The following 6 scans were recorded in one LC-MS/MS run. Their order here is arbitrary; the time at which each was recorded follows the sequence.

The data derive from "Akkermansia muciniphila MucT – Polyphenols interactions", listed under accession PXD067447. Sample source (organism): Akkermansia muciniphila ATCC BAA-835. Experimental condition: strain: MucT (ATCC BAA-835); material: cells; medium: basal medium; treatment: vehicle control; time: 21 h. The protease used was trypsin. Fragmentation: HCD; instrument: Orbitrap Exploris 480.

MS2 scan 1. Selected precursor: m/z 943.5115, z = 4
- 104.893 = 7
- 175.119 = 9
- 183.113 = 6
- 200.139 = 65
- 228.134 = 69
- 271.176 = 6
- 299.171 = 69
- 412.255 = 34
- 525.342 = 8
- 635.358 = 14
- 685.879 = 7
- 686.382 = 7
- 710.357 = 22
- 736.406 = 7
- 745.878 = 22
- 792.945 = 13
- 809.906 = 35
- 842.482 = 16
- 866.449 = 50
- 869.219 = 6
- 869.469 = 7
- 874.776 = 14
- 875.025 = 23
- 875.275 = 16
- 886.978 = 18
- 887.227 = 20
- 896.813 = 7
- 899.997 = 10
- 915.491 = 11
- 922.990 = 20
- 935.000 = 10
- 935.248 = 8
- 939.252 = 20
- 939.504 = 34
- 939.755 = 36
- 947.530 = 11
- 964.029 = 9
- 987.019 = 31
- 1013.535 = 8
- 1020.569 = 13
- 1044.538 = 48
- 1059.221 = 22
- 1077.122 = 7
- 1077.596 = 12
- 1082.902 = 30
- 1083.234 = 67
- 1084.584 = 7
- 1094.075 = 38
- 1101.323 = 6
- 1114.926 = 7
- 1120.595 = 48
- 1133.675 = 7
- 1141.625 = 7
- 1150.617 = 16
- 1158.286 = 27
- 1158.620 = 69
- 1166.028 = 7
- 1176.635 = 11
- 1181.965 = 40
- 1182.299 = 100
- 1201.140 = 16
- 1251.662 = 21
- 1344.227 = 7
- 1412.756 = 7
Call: NLAIIAHVDHGKTTLVDQLLQAGGAYRANQAVQER
Reliability: 0.99
Matched peaks:
175.119,y1
200.139,a2
228.134,b2
271.176,a3
299.171,b3
412.255,b4
525.342,b5
635.358,b12 2+
685.879,b13 2+
686.382,b13 2+ iso1
710.357,y13 2+
736.406,b14 2+
745.878,y14 2+
792.945,b15 2+
809.906,y15 2+
842.482,b16 2+
866.449,y16 2+
899.997,b17 2+
922.990,y17 2+
939.252,parent-NH3 4+
939.504,parent-NH3 4+ iso1
939.755,parent-NH3 4+ iso2
947.530,b9
964.029,b18 2+
987.019,y18 2+
1013.535,y28 3+
1020.569,b19 2+
1044.538,y19 2+
1059.221,y29 3+
1077.122,b20 2+
1082.902,y30 3+
1083.234,y30 3+ iso1
1084.584,b10
1094.075,y20 2+
1120.595,y31 3+
1141.625,b11
1150.617,y21 2+
1158.286,y32 3+
1158.620,y32 3+ iso1
1181.965,y33 3+
1182.299,y33 3+ iso1
1201.140,y22 2+
1251.662,y23 2+
1344.227,y25 2+
1412.756,y26 2+
Recorded at 36.0 min

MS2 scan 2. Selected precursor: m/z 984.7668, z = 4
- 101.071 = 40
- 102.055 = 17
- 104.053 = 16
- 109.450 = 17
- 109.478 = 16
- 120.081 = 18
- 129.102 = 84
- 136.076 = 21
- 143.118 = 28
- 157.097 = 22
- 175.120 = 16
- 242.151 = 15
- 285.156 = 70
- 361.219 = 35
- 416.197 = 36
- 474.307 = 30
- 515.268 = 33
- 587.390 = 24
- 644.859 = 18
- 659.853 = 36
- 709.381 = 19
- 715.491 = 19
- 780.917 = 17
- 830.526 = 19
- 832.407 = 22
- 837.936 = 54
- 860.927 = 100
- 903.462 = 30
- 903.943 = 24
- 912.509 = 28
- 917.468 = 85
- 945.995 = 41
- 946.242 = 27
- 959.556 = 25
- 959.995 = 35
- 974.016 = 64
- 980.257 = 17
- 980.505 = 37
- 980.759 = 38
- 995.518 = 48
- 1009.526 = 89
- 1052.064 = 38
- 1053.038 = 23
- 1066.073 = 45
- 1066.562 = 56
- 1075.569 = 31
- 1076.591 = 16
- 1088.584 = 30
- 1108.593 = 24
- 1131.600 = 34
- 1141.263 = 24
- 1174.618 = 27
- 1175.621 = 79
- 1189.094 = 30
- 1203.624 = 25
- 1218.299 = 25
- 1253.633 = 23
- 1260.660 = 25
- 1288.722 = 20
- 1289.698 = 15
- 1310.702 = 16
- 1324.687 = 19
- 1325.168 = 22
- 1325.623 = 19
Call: GVQMVLQRYKDLQDMIAILGMDELSEEDKLIVSR
Reliability: 0.99
Matched peaks:
101.071,immonium Q
102.055,immonium E
104.053,immonium M
129.102,a2
136.076,immonium Y
157.097,b2
175.120,y1
242.151,internal LQ
285.156,b3
361.219,y3
416.197,b4
474.307,y4
515.268,b5
587.390,y5
644.859,y11 2+
659.853,b11 2+
709.381,y12 2+
715.491,y6
830.526,y7
832.407,y14 2+
837.936,b14 2+
860.927,y15 2+
903.462,b15 2+
912.509,b8
917.468,y16 2+
959.556,y8
959.995,b16 2+
974.016,y17 2+
980.257,parent-H2O 4+
980.505,parent-NH3 4+
980.759,parent-NH3 4+ iso1
995.518,b17 2+
1009.526,y18 2+
1052.064,b18 2+
1066.073,y19 2+
1075.569,b9
1088.584,y9
1108.593,b19 2+
1131.600,y20 2+
1141.263,y29 3+
1175.621,y10
1189.094,y21 2+
1260.660,y32 3+
1288.722,y11
1324.687,b23 2+
Recorded at 55.6 min

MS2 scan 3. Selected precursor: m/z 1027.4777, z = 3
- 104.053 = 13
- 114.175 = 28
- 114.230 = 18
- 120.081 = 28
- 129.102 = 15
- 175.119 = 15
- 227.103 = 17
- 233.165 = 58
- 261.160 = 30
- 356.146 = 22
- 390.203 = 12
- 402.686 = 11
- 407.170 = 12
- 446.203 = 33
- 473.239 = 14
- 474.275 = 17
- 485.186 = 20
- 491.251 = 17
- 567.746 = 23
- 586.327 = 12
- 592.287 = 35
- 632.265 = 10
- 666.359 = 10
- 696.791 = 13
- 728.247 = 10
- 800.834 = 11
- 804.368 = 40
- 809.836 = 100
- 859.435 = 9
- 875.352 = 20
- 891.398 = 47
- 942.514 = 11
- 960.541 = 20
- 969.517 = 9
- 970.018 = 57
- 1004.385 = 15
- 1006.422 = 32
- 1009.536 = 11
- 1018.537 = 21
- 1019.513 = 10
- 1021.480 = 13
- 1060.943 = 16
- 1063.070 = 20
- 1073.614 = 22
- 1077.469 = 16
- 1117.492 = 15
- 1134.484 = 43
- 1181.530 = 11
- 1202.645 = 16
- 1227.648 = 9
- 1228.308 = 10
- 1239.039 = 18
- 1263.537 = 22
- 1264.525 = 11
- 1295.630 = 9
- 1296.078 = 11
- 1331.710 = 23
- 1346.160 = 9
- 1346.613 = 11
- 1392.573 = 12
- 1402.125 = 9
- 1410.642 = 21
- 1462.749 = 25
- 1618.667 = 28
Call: FIETIDKLLEEMPEEEGADSPDGKCER
Reliability: 0.99
Matched peaks:
104.053,immonium M
120.081,immonium F
175.119,y1
227.103,internal PE
233.165,a2
261.160,b2
356.146,internal PEE
390.203,b3
402.686,y7 2+
407.170,y3
446.203,y8 2+
473.239,b4-H2O
485.186,internal PEEE
491.251,b4
567.746,y11 2+
586.327,b5-H2O
592.287,y5
632.265,y12 2+
666.359,b11 2+
696.791,y13 2+
800.834,y15-H2O 2+
804.368,y7
809.836,y15 2+
875.352,y16 2+
891.398,y8
960.541,b8
1006.422,y9
1021.480,parent-H2O 3+
1060.943,y19 2+
1077.469,y10
1117.492,y20 2+
1134.484,y11
1181.530,y21 2+
1239.039,y22 2+
1263.537,y12
1331.710,b11
1392.573,y13
1402.125,y25-NH3 2+
1410.642,y25 2+
1462.749,b12
1618.667,y15
Recorded at 40.4 min

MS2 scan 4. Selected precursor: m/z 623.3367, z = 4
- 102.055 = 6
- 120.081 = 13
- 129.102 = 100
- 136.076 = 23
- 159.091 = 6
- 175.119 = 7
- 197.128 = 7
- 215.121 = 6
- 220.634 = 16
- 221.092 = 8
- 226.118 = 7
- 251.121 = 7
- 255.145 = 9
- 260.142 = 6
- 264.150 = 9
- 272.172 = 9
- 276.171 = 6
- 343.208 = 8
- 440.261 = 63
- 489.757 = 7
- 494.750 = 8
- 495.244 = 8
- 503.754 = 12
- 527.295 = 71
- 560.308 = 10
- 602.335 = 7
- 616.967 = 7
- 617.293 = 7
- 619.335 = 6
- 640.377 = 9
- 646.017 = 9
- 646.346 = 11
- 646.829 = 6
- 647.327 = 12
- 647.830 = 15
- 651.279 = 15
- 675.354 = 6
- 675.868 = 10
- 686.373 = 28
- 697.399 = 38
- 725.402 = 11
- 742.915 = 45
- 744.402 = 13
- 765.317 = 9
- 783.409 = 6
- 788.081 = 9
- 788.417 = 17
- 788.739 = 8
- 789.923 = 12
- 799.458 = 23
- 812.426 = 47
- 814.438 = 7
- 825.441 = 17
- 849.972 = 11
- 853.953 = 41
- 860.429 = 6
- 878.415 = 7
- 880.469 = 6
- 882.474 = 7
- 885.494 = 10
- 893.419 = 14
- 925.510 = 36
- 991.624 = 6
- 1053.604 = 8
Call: KMFEDNKLLGNFKLDGISPAPR
Reliability: 0.99
Matched peaks:
102.055,immonium E
120.081,immonium F
175.119,y1
220.634,y4 2+
255.145,y2-NH3
260.142,b2
264.150,y5 2+
272.172,y2
276.171,internal FK
343.208,y3
440.261,y4
494.750,b8-H2O 2+
495.244,b8-NH3 2+
503.754,b8 2+
527.295,y5
640.377,y6
651.279,b5
686.373,y13 2+
697.399,y7
742.915,y14 2+
744.402,y20 3+
765.317,b6
783.409,b13 2+
788.081,y21 3+
788.417,y21 3+ iso1
799.458,y15 2+
812.426,y8
893.419,b7
925.510,y9
1053.604,y10
Recorded at 31.7 min

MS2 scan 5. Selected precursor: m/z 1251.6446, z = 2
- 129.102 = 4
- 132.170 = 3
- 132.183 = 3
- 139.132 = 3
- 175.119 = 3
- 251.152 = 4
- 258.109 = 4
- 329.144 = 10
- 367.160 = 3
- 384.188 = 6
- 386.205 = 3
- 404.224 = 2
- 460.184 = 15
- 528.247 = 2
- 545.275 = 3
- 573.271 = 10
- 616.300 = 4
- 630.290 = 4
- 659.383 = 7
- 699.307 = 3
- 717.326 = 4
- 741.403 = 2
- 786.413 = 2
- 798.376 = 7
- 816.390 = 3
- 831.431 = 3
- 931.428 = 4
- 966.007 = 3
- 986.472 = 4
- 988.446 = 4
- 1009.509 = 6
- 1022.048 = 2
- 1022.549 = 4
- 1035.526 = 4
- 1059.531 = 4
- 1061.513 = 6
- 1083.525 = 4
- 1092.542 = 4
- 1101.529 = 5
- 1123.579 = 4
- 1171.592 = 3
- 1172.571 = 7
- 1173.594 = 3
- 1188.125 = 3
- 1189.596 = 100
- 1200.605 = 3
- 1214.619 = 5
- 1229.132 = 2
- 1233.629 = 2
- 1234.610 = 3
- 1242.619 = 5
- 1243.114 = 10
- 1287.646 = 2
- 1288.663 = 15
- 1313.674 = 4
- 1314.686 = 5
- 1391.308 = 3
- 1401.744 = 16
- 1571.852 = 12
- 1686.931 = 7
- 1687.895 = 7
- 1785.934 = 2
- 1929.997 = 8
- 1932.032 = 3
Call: GAEAMIGSVDGILVPGGFGDRGIEGK
Reliability: 0.90
Matched peaks:
129.102,y1-H2O
258.109,b3
329.144,b4
460.184,b5
545.275,a6
573.271,b6
630.290,b7
659.383,y6
699.307,b8-H2O
717.326,b8
798.376,b9-H2O
816.390,b9
831.431,y8
931.428,b10
988.446,b11
1022.048,y21 2+
1022.549,y21 2+ iso1
1035.526,y10
1083.525,b12-H2O
1092.542,y11
1101.529,b12
1171.592,y12-H2O
1172.571,y12-NH3
1189.596,y12
1214.619,b13
1242.619,parent-H2O 2+
1243.114,parent-NH3 2+
1288.663,y13
1313.674,b14
1314.686,b14 iso1
1401.744,y14
1571.852,y16
1785.934,y18
1929.997,y20
Recorded at 39.5 min

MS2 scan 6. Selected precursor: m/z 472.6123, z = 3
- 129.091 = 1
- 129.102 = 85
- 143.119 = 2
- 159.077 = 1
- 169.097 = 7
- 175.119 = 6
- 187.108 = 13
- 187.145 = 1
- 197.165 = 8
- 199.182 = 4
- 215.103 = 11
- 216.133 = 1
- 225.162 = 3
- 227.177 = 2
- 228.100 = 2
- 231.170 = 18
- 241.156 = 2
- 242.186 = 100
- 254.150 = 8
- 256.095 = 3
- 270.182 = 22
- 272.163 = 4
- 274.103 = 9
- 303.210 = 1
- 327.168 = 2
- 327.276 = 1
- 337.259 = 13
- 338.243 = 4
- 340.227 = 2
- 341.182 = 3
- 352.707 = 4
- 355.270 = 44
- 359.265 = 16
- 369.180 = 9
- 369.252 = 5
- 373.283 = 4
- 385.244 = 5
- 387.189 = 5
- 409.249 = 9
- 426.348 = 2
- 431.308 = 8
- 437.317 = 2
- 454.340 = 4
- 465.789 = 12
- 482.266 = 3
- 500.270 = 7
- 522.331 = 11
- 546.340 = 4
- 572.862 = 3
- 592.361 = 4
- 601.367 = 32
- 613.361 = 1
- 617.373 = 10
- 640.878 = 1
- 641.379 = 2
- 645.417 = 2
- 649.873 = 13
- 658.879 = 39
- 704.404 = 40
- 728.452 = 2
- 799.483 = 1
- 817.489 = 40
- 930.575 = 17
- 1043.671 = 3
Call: VDGTLLLSADKKR
Reliability: 0.99
Matched peaks:
175.119,y1
187.108,a2
215.103,b2
256.095,internal DGT-H2O
274.103,internal DGT
303.210,y2
352.707,y6 2+
385.244,internal GTLL
387.189,internal DGTL
409.249,y7 2+
431.308,y3
465.789,y8 2+
522.331,y9 2+
546.340,y4
572.862,y10 2+
592.361,y11-H2O 2+
601.367,y11 2+
617.373,y5
649.873,y12-H2O 2+
658.879,y12 2+
704.404,y6
799.483,y7-H2O
817.489,y7
930.575,y8
Recorded at 18.4 min